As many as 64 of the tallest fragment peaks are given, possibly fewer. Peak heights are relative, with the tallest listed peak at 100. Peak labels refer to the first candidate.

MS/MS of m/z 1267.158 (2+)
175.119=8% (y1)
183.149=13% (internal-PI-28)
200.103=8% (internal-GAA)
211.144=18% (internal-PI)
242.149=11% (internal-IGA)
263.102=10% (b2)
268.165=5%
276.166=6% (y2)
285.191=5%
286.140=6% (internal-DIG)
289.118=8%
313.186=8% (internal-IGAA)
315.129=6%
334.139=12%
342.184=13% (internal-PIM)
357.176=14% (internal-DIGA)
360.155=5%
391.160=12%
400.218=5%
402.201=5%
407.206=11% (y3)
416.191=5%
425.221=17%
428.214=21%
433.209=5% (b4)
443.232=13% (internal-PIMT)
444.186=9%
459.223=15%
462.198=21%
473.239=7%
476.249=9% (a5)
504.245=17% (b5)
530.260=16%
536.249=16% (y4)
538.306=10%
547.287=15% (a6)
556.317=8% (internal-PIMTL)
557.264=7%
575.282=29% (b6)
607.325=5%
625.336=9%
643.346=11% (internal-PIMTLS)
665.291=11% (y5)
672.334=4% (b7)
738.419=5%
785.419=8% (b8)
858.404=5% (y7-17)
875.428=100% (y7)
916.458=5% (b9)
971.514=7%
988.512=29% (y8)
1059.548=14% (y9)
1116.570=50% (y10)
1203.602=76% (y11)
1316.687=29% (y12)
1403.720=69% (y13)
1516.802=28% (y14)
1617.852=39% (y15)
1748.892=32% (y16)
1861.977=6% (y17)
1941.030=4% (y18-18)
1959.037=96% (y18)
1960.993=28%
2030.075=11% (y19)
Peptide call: FDIGAAPIMTLSLSGALPIEEMTR
Est. probability: 99%
Competing matches: none in contention
Calculated mass: 2532.2968 Da; Share of listed intensity explained: 78%; Backbone bonds with an ion: 20 of 23; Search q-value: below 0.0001; Protein's organism: Myxococcus xanthus; Measured neutral mass: 2532.301 Da

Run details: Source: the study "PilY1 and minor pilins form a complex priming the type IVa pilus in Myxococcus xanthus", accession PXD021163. Taxonomy: Myxococcus xanthus DK 1622. The sample: strain: DK1622 derivative. Protease for the digest: trypsin. MS used: Q Exactive.